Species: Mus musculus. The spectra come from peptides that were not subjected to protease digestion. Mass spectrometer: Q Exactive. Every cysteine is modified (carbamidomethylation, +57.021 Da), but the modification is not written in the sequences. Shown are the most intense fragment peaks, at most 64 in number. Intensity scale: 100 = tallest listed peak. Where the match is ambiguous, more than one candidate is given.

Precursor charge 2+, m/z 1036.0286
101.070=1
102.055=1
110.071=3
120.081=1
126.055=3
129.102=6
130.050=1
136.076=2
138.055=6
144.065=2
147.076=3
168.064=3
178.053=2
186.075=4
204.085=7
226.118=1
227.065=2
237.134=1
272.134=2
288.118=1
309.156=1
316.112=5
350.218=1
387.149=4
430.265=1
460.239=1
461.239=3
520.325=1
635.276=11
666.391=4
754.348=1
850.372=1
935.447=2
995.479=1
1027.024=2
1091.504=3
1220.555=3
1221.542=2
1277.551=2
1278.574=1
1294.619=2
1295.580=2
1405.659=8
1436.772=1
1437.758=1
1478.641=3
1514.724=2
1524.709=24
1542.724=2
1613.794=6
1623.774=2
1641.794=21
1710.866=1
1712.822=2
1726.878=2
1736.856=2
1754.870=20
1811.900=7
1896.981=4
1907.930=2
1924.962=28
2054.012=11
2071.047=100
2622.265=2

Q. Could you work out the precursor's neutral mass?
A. Applying (m/z − 1.00728) × 2 yields 2070.043 Da.

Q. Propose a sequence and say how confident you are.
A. {"RDFTDSQLQEGKHVIGLQ": "99%"}

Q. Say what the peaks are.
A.
101.070,immonium Q
102.055,immonium E
110.071,immonium H
120.081,immonium F
130.050,y1-17
147.076,y1
237.134,int HV
272.134,b2
350.218,int HVI
430.265,y4
635.276,b5
666.391,y6
850.372,b7
1027.024,precursor-18^2
1091.504,b9
1220.555,b10
1405.659,b12
1436.772,y13
1514.724,a13
1524.709,b13-18
1542.724,b13
1613.794,a14
1623.774,b14-18
1641.794,b14
1726.878,a15
1736.856,b15-18
1754.870,b15
1811.900,b16
1896.981,a17
1907.930,b17-17
1924.962,b17
2071.047,precursor